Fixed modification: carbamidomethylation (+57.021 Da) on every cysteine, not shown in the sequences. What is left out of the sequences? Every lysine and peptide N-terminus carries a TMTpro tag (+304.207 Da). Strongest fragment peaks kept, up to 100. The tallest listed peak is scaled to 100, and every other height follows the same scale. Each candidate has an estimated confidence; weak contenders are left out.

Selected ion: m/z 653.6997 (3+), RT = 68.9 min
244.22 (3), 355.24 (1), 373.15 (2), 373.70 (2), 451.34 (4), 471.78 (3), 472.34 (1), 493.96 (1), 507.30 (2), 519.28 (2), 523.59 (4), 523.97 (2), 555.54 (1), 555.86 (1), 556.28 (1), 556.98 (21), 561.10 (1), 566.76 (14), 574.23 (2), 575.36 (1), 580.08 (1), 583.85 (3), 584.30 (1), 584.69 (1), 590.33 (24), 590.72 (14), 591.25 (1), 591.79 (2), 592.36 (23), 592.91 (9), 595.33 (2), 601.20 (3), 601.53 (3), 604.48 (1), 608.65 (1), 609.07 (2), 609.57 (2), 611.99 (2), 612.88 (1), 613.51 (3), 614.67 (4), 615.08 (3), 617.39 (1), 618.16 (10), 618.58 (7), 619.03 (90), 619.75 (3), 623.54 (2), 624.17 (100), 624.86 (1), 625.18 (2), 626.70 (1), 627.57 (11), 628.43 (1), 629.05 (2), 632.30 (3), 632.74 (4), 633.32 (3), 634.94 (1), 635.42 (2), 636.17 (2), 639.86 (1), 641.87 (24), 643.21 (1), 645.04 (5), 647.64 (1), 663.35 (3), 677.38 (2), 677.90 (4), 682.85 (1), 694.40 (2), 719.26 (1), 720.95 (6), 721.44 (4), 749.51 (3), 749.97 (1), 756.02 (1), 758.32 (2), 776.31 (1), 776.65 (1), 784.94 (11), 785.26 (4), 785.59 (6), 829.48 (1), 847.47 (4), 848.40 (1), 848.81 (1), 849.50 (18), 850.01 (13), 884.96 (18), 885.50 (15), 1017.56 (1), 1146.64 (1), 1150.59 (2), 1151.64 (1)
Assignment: RVGEPVAVALGSGAEATA (almost certain)
PTMs: only the fixed ones | Theoretical neutral mass: 1958.0757 Da | Error: +0.8 ppm | Intensity explained: 38% | Bond coverage: 12 of 17 | Protein: Electron transfer flavoprotein, alpha subunit (KY5_0896c, A0A291Q368) | Protein positions: 28-45 | Measured neutral mass: 1958.077 Da | Specificity: one end was not made by the enzyme | Order not fixed by the main ion series: R1-V6
Matched peaks: 519.28 = y6; 663.35 = y8; 847.47 = y10; 471.78 = b6^2+; 507.30 = b7^2+; 556.98 = b8^2+; 592.36 = b9^2+; 677.38 = b11^2+; 720.95 = b12^2+; 749.51 = b13^2+; 784.94 = b14^2+; 849.50 = b15^2+; 884.96 = b16^2+; 624.17 = b17^3+; 244.22 = y3-H2O; 848.40 = y10 iso1

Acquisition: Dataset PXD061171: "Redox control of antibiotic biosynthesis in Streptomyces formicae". Organism of origin: Streptomyces formicae. Conditions of this sample: material: whole-cell biomass; medium: SFM agar; time: 5 days growth. Proteins were subjected to digestion with trypsin. How were the spectra acquired? On Orbitrap Eclipse, using CID. The fragment scans are low resolution (about ±0.5 m/z).